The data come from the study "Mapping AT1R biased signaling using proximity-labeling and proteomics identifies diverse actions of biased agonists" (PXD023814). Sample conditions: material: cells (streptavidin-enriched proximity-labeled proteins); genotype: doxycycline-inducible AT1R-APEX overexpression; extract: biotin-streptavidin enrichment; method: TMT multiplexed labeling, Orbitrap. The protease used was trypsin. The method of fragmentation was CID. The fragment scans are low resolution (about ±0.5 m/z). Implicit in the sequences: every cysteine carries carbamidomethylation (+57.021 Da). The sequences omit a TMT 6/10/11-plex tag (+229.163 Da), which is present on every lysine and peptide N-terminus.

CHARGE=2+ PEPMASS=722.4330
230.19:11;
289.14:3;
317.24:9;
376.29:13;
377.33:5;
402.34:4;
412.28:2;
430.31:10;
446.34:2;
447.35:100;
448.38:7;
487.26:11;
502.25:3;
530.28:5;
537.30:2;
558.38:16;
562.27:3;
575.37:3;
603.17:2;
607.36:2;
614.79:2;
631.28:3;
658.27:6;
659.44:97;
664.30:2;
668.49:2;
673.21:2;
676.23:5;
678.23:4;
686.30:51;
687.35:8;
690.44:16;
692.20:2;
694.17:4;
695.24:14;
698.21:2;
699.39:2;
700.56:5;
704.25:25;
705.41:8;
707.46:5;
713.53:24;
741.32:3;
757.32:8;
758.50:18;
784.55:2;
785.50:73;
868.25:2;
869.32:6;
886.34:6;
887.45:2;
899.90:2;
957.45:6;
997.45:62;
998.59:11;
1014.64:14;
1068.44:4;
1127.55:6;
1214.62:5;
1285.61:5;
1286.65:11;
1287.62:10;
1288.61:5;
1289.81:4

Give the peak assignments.
mz,ion
376.29,y1 +K
447.35,y2 +A
562.27,y3 +D
659.44,y4 +P
758.50,y5 +V
957.45,y7 +AQ
1014.64,y8 +G
1127.55,y9 +L
317.24,b1 +S
430.31,b2 +L
487.26,b3 +G
558.38,b4 +A
686.30,b5 +Q
785.50,b6 +V
997.45,b8 +PD
412.28,b2-H2O
668.49,b5-H2O
289.14,a1
402.34,a2
713.53,p-H2O^2+
377.33,y1 M+1
448.38,y2 M+1
687.35,b5 M+1
998.59,b8 M+1

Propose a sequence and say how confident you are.
SLGAQVPDAK, 0.99

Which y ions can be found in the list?
y1, y2, y3, y4, y5, y7, y8 and y9.

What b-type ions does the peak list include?
b1, b2, b3, b4, b5, b6 and b8.

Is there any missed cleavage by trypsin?
The peptide contains none.

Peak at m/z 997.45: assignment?
m/z 997.45 is b8: the first 8 residues (SLGAQVPD), charge 1+.